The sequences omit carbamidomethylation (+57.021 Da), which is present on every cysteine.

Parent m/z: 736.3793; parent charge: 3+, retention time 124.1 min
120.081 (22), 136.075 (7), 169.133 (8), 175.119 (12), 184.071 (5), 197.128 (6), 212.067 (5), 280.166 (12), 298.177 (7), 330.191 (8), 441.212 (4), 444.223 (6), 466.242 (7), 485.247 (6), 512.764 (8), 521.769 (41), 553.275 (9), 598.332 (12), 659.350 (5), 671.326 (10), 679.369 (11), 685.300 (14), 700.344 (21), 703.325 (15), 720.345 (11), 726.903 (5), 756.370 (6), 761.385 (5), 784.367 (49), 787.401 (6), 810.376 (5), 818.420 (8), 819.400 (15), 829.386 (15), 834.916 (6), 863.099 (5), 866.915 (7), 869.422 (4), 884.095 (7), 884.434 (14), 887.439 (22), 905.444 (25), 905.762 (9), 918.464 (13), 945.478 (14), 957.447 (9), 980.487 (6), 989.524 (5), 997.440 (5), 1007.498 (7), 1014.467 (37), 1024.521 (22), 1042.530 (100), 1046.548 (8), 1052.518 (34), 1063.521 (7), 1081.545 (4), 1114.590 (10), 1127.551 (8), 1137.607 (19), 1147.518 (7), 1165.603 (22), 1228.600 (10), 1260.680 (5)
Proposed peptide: RVGGDLYGSFLPGTQQNLER [very strong]
Mods: none | Molecular formula: C96H151N29O31 | Calculated monoisotopic mass: 2206.1131 Da | Precursor mass error: +1.4 ppm | Intensity explained: 47% | From protein: ESX-1 secretion-associated protein EspG1 (espG1, P96210) | Taxon: Mycobacterium tuberculosis | Observed mass: 2206.116 Da
Interpreted peaks: b2-NH3(2+) (120.08), immonium Y (136.08), y1 (175.12), b9-H2O(2+) (444.22), b5 (485.25), y9-H2O(2+) (512.76), y9(2+) (521.77), b6 (598.33), y5 (659.35), y6 (787.40), b8 (818.42), b9-H2O (887.44), b9 (905.44), y8 (945.48), y9-H2O (1024.52), y9 (1042.53), b10 (1052.52), y10-H2O (1137.61), b11 (1165.60)
Looks chimeric with: THLM(+15.99)DAVPVTLGQEFSGYAR (3+), giving y4 (466.24), y5 (553.28), b6 (685.30), y6 (700.34), b7 (784.37), y7 (829.39), y8 (957.45), b9 (980.49), y9 (1014.47), y10 (1127.55), y11 (1228.60)

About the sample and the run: Sample from Mycobacterium tuberculosis H37Rv. Proteins were proteolysed with trypsin. Spectrometer: Orbitrap Eclipse.